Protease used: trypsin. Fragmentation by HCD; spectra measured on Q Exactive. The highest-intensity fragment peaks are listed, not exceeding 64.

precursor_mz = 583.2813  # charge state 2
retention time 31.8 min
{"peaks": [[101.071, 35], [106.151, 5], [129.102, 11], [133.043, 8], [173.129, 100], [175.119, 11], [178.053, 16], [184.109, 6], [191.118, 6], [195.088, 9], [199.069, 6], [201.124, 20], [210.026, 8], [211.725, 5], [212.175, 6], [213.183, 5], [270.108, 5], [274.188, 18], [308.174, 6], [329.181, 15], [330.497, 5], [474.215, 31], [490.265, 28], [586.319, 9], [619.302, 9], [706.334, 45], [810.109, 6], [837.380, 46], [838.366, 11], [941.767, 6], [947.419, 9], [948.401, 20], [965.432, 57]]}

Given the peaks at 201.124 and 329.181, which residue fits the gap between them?
A residue mass of 128.059, that of glutamine (Q), matches the observed gap of 128.057.

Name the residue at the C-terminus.
Arginine (R)

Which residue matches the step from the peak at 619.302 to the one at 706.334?
For a gap of 87.032, the match is serine (S), with residue mass 87.032.

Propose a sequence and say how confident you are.
#1 TVQMSESEVR: 0.99

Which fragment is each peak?
101.071 -> Imm-Q, 173.129 -> a2, 175.119 -> y1, 201.124 -> b2, 274.188 -> y2, 329.181 -> b3, 474.215 -> y8-H2O²⁺, 490.265 -> y4, 619.302 -> y5, 706.334 -> y6, 837.380 -> y7, 947.419 -> y8-H2O, 948.401 -> y8-NH3, 965.432 -> y8

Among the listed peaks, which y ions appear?
y1, y2, y4, y5, y6, y7 and y8.

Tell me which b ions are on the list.
b2 and b3.

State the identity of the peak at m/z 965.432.
m/z: 965.432 | Ion: y8 | Description: the last 8 residues (QMSESEVR), charge 1+